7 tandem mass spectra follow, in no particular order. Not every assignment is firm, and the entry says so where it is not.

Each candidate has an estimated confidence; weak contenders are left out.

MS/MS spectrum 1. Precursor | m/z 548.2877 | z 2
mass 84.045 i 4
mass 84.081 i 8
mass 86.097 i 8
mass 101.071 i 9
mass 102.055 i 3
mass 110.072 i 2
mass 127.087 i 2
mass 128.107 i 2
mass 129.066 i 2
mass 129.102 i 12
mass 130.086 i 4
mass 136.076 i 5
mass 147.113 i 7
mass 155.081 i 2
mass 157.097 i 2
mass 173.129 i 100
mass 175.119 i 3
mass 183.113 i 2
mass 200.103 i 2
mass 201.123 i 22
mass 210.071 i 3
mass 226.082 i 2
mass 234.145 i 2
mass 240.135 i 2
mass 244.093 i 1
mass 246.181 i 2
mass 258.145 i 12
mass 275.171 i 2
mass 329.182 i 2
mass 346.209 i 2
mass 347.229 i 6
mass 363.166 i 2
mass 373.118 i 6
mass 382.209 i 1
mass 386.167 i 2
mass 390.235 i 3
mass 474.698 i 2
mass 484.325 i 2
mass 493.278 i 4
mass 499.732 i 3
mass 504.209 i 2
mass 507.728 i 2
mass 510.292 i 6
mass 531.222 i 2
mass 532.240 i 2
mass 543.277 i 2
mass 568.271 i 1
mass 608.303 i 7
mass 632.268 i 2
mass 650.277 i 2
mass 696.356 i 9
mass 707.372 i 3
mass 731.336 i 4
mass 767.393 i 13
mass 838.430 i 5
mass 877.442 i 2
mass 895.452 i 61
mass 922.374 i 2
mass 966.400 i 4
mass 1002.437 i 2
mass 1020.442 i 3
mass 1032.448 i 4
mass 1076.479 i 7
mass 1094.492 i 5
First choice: TVGAAGEYTVK, probability 99%
Labelled peaks:
immonium E-H2O	84.045
immonium K-NH3	84.081
int(GA-CO)	101.071
immonium E	102.055
int(GA)	129.066
y1-H2O	129.102
y1-NH3	130.086
immonium Y	136.076
y1	147.113
int(VG)	157.097
a2	173.129
b2-H2O	183.113
int(GAA)	200.103
b2	201.123
b3-H2O	240.135
y2	246.181
b3	258.145
b4	329.182
y3	347.229
b5-H2O	382.209
y4	510.292
b7-H2O	568.271
y6	696.356
b8-H2O	731.336
y7	767.393
y8	838.430
y9-H2O	877.442
y9	895.452

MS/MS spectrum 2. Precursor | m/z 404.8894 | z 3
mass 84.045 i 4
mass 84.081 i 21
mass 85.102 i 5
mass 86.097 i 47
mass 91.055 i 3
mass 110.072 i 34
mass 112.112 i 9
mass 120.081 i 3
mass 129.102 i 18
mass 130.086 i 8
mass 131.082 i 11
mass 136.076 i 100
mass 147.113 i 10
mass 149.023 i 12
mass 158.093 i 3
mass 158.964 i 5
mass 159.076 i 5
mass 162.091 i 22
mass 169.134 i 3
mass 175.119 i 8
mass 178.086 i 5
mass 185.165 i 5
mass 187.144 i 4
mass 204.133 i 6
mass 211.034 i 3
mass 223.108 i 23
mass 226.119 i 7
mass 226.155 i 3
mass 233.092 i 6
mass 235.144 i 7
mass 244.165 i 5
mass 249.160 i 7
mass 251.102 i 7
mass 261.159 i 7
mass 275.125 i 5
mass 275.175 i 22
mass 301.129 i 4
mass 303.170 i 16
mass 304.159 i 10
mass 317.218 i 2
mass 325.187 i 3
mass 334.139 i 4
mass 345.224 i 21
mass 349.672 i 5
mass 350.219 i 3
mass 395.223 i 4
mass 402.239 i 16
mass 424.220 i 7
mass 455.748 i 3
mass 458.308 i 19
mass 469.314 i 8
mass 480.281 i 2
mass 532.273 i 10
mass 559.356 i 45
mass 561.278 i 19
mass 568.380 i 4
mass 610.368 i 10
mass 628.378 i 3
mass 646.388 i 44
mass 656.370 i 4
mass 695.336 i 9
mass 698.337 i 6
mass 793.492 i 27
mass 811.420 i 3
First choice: (+26)-IYVIHHYNK, probability 85%
Labelled peaks:
immonium K-NH3	84.081
immonium L/I	86.097
immonium H	110.072
a1	112.112
y1-H2O	129.102
y1-NH3	130.086
y2++	131.082
immonium Y	136.076
y1	147.113
y2	261.159
int(HH)	275.125
a2	275.175
int(HY)	301.129
b2	303.170
y5++	349.672
int(VIH)	350.219
b6++	395.223
b3	402.239
y3	424.220
y7++	455.748
y4	561.278
y5	698.337
y6	811.420

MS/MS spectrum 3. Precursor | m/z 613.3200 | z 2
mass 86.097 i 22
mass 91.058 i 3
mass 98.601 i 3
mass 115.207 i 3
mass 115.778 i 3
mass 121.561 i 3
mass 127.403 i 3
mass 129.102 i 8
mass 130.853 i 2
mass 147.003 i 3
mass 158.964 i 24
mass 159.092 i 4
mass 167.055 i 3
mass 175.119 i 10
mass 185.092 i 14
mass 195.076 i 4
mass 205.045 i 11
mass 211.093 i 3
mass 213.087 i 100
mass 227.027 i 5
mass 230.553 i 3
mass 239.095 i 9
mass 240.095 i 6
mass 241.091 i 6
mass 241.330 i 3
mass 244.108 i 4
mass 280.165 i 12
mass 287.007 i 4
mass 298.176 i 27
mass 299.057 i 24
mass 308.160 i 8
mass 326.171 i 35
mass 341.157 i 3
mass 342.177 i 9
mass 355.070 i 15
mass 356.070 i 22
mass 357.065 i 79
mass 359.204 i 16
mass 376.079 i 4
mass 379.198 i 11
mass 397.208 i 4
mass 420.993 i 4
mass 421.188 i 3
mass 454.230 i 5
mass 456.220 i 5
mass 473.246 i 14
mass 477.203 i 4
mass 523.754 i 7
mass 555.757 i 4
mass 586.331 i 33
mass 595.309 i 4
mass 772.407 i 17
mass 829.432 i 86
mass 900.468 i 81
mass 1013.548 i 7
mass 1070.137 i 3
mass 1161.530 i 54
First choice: (+26)-EGIAGWLNPSR, probability 80%
Labelled peaks:
immonium L/I	86.097
immonium W	159.092
y1	175.119
a2	185.092
b2-H2O	195.076
b2	213.087
int(GW)	244.108
a3	298.176
b3-H2O	308.160
b3	326.171
y3-NH3	342.177
y3	359.204
b4-H2O	379.198
b4	397.208
b5	454.230
y4-NH3	456.220
y4	473.246
y5	586.331
y6	772.407
y7	829.432
y8	900.468
y9	1013.548

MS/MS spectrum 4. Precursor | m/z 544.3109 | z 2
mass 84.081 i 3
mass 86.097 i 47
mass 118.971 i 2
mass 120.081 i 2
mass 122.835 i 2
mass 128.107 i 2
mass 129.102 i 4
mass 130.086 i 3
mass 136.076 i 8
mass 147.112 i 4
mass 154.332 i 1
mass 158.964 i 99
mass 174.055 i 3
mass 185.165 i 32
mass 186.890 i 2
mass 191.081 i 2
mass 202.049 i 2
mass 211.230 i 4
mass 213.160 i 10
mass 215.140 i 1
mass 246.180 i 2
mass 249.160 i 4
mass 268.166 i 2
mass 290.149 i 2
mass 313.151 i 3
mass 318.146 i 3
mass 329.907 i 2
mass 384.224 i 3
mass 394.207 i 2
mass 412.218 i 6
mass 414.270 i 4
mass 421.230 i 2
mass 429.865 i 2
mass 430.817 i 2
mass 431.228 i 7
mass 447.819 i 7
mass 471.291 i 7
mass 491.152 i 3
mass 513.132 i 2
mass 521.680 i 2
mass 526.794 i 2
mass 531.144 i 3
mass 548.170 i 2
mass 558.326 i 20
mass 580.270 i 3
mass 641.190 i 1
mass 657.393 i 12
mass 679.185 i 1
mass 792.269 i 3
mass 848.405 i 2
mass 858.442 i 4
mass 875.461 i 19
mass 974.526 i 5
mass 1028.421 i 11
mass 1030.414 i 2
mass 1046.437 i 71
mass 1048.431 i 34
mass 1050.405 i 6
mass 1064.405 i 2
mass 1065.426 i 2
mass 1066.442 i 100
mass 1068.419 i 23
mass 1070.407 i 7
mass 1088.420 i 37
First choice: IVW(diox)VSGPAVK, probability 90%
Labelled peaks:
immonium K-NH3	84.081
immonium L/I	86.097
y1-H2O	129.102
y1-NH3	130.086
y1	147.112
a2	185.165
b2	213.160
y2	246.180
int(PAV)	268.166
int(SGPA)	313.151
y4	414.270
b3	431.228
y5	471.291
y6	558.326
y7	657.393
y8	875.461
y9	974.526

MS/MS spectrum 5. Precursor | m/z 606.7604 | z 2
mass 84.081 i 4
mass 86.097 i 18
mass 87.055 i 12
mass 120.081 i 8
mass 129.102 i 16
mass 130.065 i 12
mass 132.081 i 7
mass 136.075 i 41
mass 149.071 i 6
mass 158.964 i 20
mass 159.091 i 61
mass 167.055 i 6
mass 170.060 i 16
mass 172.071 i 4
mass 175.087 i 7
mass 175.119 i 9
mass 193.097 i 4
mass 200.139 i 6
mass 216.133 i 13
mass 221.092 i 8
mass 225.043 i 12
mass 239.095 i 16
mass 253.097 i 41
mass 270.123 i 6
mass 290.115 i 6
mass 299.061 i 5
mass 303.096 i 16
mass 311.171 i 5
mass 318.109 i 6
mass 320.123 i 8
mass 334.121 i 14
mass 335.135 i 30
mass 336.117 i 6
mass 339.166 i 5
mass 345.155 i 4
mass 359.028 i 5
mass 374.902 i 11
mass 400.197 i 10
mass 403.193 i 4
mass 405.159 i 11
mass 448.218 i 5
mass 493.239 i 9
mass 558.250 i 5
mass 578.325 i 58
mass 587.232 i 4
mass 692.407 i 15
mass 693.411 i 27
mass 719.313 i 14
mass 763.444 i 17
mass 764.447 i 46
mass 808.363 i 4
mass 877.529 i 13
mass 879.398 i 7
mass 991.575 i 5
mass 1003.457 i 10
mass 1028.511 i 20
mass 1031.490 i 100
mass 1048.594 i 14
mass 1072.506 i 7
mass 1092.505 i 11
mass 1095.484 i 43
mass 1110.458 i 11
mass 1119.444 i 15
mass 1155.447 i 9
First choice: WM(ox)AAW(ox)SKWD, probability 35%
Labelled peaks:
immonium K-NH3	84.081
immonium W	159.091
b2-CH4SO	270.123
y2	320.123
b2	334.121
b3	405.159
y3	448.218
y5-H2O	719.313
y6	808.363
y7	879.398

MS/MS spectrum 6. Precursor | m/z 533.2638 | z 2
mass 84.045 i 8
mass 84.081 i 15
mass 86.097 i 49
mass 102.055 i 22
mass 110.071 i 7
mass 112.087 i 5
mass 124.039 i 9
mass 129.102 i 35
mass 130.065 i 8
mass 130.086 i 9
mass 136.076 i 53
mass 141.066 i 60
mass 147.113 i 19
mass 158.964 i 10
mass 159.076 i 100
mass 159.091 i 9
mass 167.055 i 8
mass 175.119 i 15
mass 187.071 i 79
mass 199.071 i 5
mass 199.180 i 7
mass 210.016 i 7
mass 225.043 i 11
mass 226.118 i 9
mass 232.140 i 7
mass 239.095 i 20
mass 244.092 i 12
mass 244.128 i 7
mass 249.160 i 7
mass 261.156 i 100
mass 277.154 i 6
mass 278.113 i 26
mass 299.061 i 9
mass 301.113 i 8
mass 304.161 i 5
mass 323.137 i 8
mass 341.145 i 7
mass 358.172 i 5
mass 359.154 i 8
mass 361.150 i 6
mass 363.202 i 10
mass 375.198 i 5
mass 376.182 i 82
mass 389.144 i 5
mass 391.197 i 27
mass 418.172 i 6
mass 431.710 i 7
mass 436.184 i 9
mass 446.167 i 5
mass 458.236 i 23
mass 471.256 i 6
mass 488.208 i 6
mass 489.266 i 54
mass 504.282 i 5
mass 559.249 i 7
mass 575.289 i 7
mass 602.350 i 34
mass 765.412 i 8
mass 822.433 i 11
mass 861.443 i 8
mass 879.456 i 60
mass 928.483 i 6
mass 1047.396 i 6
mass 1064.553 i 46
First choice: GEGGYLIN(deam)NK, probability 98%
Labelled peaks:
immonium E-H2O	84.045
immonium K-NH3	84.081
immonium L/I	86.097
immonium E	102.055
y1-H2O	129.102
y1-NH3	130.086
immonium Y	136.076
y1	147.113
a2	159.076
b2	187.071
b3	244.092
y2-NH3	244.128
int(YL-CO)	249.160
y2	261.156
int(YL)	277.154
int(GGY)	278.113
b4	301.113
y3-H2O	358.172
y3-NH3	359.154
y3	376.182
int(GGYL)	391.197
b5-H2O	446.167
y4-H2O	471.256
y4	489.266
b6-H2O	559.249
y5	602.350
y6	765.412
y7	822.433
y8	879.456

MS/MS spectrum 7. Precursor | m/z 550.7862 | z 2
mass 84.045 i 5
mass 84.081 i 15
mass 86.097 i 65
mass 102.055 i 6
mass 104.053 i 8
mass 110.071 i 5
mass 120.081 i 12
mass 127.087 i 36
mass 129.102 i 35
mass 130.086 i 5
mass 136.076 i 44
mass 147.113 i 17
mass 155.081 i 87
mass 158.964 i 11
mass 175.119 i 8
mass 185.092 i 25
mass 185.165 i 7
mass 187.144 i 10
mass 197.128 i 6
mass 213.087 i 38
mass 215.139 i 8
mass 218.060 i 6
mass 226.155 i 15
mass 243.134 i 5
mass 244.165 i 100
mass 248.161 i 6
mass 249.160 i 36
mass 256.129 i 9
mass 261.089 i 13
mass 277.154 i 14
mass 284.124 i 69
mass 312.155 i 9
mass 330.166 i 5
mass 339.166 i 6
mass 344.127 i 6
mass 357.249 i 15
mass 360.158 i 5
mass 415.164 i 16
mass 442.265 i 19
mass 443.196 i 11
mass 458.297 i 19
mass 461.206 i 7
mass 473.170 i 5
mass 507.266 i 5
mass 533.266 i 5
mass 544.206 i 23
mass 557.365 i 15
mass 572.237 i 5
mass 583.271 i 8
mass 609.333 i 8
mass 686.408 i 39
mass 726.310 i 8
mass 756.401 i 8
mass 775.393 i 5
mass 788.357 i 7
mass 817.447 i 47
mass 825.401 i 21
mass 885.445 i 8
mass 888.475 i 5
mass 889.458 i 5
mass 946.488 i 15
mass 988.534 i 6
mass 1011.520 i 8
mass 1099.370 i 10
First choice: (+26)-AGEMEVTLPK, probability 85%
Labelled peaks:
immonium E-H2O	84.045
immonium K-NH3	84.081
immonium L/I	86.097
immonium E	102.055
immonium M	104.053
a2	127.087
y1-H2O	129.102
y1-NH3	130.086
y1	147.113
b2	155.081
int(TL-CO)	187.144
int(TL-H2O)	197.128
int(TL)	215.139
y2-H2O	226.155
y2	244.165
a3	256.129
int(EM)	261.089
b3	284.124
int(EVT-H2O)	312.155
int(EVT)	330.166
y3	357.249
int(MEV)	360.158
b4	415.164
y4	458.297
int(MEVT)	461.206
b5	544.206
y5	557.365
y6	686.408
b7-H2O	726.310
y7	817.447
y8	946.488

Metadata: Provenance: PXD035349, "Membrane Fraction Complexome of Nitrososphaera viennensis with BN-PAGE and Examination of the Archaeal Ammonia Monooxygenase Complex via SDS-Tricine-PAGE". The sample derives from Nitrososphaera viennensis EN76. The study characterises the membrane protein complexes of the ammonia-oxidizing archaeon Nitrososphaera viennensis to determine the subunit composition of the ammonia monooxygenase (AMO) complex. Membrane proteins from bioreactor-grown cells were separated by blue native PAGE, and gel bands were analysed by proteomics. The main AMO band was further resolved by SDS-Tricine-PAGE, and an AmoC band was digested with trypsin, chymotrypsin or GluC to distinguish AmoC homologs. The digesting enzyme was trypsin. The instrument in this experiment was Q Exactive HF. Processing: isotope clusters collapsed and converted to charge 1; other peaks left as measured.